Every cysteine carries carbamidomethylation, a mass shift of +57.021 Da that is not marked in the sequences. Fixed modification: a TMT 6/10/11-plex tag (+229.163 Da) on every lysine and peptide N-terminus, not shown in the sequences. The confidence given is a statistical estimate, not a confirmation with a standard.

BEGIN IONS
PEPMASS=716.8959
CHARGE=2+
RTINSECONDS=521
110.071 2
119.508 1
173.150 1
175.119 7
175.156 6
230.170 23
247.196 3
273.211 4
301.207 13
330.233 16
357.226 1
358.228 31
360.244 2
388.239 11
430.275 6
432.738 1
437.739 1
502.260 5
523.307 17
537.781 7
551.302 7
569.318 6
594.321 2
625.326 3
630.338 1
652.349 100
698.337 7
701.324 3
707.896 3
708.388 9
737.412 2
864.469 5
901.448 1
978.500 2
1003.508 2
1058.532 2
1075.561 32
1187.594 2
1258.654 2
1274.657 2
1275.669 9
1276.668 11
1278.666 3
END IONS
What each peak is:
175.119	y1+
430.275	y4+
864.469	y8+
432.738	y8++
978.500	y9+
1075.561	y10+
358.228	b1+
569.318	b3+
737.412	b5+
437.739	b6++
1003.508	b7+
502.260	b7++
537.781	b8++
594.321	b9++
1058.532	y10-NH3+
330.233	a1+
707.896	p-H2O++
708.388	p-NH3++
110.071	H immonium
230.170	tag ion
ID: QPNPAHEALAR
Certainty: confident, 99%
PTMs: only the fixed ones | Chemical formula: C59[13C]4H102N19[15N]O18 | Calculated monoisotopic mass: 1431.7786 Da | Matched intensity: 44% | Backbone bonds with an ion: 9 of 10 | Species: Qipengyuania flava | Residues whose order the peaks leave open: P4-A5

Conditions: In terms of species, the sample is from Qipengyuania flava. Recorded for this sample: strain: 21-3; genome: CP032228; material: cells; genotype: wild type; medium: 2216E marine broth in artificial seawater. Cleaved with trypsin. Acquisition: HCD on Q Exactive Plus.